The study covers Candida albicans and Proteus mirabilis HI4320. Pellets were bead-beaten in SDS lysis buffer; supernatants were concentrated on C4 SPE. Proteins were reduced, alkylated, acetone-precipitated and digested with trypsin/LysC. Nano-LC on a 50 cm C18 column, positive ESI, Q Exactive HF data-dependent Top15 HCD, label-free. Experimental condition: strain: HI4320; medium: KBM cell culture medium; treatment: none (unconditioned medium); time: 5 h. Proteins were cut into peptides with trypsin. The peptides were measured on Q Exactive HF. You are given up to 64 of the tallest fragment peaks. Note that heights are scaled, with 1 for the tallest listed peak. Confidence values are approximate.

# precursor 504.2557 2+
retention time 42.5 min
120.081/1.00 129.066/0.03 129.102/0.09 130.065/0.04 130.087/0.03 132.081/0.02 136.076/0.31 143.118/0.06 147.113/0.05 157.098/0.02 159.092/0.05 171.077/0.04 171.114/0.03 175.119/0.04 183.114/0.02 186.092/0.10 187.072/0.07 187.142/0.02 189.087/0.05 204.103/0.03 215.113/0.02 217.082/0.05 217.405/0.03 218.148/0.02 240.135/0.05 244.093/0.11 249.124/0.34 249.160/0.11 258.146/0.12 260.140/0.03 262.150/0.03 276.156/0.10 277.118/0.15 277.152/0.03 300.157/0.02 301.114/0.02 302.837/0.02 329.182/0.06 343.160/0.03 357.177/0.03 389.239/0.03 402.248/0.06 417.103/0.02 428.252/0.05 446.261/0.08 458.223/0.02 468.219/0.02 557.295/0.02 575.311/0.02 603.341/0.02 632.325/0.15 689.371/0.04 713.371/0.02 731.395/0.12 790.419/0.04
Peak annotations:
F immonium: 120.08
y1-H2O: 129.10
y1-NH3: 130.09
internal GI-CO: 143.12
y1: 147.11
internal VG: 157.10
internal GI: 171.11
internal GE: 187.07
internal GEG: 244.09
a2: 249.12
y2-H2O: 258.15
y2: 276.16
b2: 277.12
internal EGI: 300.16
internal VGEG: 343.16
internal GEGI: 357.18
y3: 389.24
y4-H2O: 428.25
y4: 446.26
y5-H2O: 557.30
y6: 632.33
y7: 731.40
Peptide call: FEVGEGIEK 99%
Modifications: none
Intensity explained: 65%
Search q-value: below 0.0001
From protein: Elongation factor Ts (tsf, B4F2D2)
Precursor neutral mass: 1006.497 Da
Order taken from the database: F1-E2, G4-E5